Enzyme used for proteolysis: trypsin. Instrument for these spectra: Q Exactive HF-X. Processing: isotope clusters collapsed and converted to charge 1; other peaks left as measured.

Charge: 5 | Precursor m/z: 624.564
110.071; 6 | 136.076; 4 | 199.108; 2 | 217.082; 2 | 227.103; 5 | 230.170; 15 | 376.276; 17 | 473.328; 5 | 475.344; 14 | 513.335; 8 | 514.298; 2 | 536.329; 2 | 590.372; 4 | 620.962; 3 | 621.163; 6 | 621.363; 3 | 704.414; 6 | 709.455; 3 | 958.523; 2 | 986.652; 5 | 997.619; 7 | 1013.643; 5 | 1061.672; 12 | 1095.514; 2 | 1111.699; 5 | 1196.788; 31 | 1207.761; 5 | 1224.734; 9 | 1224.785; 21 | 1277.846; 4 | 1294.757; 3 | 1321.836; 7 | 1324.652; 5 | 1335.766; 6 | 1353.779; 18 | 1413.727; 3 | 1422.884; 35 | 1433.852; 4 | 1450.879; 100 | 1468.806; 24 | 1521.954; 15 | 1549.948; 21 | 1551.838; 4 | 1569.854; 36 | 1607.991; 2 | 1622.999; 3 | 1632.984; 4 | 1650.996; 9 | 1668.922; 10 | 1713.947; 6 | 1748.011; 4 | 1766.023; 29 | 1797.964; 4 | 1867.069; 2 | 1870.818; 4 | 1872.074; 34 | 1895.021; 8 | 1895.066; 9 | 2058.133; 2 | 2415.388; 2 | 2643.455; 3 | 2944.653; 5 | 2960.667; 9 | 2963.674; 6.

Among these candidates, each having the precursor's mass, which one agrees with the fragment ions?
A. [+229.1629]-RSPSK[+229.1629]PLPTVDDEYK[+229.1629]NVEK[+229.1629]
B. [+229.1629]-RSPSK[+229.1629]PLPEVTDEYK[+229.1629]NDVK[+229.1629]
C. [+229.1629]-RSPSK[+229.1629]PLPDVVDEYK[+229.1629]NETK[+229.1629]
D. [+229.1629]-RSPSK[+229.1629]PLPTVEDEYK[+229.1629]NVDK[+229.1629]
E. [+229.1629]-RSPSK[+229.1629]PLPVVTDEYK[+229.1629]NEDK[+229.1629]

Which one? B, [+229.1629]-RSPSK[+229.1629]PLPEVTDEYK[+229.1629]NDVK[+229.1629]. The counts of b and y ions that match are 8 for A, 22 for B, 6 for C, 19 for D and 6 for E.

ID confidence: 0.99
Fragment assignments: 136.076 (Imm-Y), 199.108 (PE-CO internal), 217.082 (TD internal), 227.103 (PE internal), 230.170 (tag ion), 376.276 (y(1)), 475.344 (y(2)), 590.372 (y(3)), 620.962 (precursor-H2O^5), 621.163 (precursor-NH3^5), 621.363 (precursor-NH3^5 13C), 704.414 (y(4)), 997.619 (b(5)-NH3), 1061.672 (y(5)), 1111.699 (b(6)), 1196.788 (a(7)), 1207.761 (b(7)-NH3), 1224.734 (y(6)), 1224.785 (b(7)), 1321.836 (b(8)), 1335.766 (y(7)-H2O), 1353.779 (y(7)), 1422.884 (a(9)), 1433.852 (b(9)-NH3), 1450.879 (b(9)), 1468.806 (y(8)), 1521.954 (a(10)), 1549.948 (b(10)), 1551.838 (y(9)-H2O), 1569.854 (y(9)), 1622.999 (a(11)), 1632.984 (b(11)-H2O), 1650.996 (b(11)), 1668.922 (y(10)), 1748.011 (b(12)-H2O), 1766.023 (b(12)), 1797.964 (y(11)), 1867.069 (a(13)), 1895.021 (y(12)), 1895.066 (b(13)), 2058.133 (b(14)), 2415.388 (b(15))